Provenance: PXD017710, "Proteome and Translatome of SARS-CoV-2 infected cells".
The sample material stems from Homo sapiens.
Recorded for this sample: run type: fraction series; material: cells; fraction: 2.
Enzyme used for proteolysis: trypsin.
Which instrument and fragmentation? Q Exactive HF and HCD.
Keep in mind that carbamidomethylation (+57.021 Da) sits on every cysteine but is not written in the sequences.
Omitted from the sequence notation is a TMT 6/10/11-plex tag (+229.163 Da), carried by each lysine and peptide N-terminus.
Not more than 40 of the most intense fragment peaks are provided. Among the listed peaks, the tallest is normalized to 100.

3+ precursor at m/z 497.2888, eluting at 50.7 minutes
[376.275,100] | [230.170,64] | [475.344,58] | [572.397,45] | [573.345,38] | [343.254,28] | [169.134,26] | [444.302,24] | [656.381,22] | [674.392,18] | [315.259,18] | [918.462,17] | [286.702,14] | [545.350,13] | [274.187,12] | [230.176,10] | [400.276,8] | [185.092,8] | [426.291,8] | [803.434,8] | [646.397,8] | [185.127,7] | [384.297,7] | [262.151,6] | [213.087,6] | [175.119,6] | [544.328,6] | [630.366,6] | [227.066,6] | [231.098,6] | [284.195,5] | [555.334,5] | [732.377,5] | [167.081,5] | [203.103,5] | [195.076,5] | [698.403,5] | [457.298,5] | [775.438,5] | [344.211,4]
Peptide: ITETEDPVK
Chance of being right: 0.99
Modified residues: only the fixed ones; Calculated mass: 1488.8441 Da; Mass error: +0.3 ppm; Share of listed intensity explained: 80%; Backbone bonds with an ion: 8 of 8; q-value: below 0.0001
Fragment ions: 185.09 is int(DP-CO) | 203.10 is int(TE-CO) | 213.09 is int(DP) | 230.17 is whole tag | 231.10 is int(TE) | 286.70 is y3++ | 315.26 is a1 | 343.25 is b1 | 344.21 is y4++ | 376.28 is y1 | 426.29 is b2-H2O | 444.30 is b2 | 475.34 is y2 | 545.35 is a3 | 555.33 is b3-H2O | 572.40 is y3 | 573.35 is b3 | 646.40 is a4 | 656.38 is b4-H2O | 674.39 is b4 | 775.44 is a5 | 803.43 is b5 | 918.46 is b6